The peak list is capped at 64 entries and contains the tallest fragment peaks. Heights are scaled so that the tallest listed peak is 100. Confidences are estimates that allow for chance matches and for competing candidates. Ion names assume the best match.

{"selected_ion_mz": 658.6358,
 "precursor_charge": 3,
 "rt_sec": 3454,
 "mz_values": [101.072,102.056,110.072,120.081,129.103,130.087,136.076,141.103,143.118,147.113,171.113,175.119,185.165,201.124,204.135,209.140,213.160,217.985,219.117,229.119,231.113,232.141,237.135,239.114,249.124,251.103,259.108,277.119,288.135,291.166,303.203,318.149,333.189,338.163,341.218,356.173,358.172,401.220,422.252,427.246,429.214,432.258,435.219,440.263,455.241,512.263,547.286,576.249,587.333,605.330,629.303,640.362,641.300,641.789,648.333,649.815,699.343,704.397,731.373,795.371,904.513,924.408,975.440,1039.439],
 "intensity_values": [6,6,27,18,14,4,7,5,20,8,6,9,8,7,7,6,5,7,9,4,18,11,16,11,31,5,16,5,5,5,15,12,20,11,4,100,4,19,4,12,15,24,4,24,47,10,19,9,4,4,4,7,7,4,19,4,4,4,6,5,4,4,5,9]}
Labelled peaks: 175.12 y1 +R, 232.14 y2 +G, 333.19 y3 +T, 432.26 y4 +V, 547.29 y5 +D, 648.33 y6 +T, 795.37 y7 +M[Oxidation], 924.41 y8 +E, 1039.44 y9 +D, 277.12 b2 +EF, 731.37 y7-CH4SO, 975.44 y9-CH4SO, 259.11 b2-H2O, 429.21 b4-H2O, 576.25 b5-H2O, 102.06 a1, 249.12 a2, 318.15 internal GIM[Oxidation], 120.08 Imm-F
What it could be:
1. EFGIM[Oxidation]VK[GG]DEM[Oxidation]TDVTGR (prob. 99%)
PTMs: oxidation on M5, a diglycine remnant of ubiquitin on K7 and oxidation on M10
Matched intensity: 32%
Cleavages seen: 10 of 15
From protein: Protein argonaute-2 (AGO2, Q9UKV8)
Position in protein: 396-411
Organism: Homo sapiens
Neutral mass: 1972.886 Da
Order taken from the database: E1-F2, G3-K7

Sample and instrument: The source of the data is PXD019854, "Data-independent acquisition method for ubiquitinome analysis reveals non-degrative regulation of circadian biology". Sampled organism(s): Homo sapiens. Proteolysis: trypsin. Instrument = Q Exactive; fragmentation = HCD.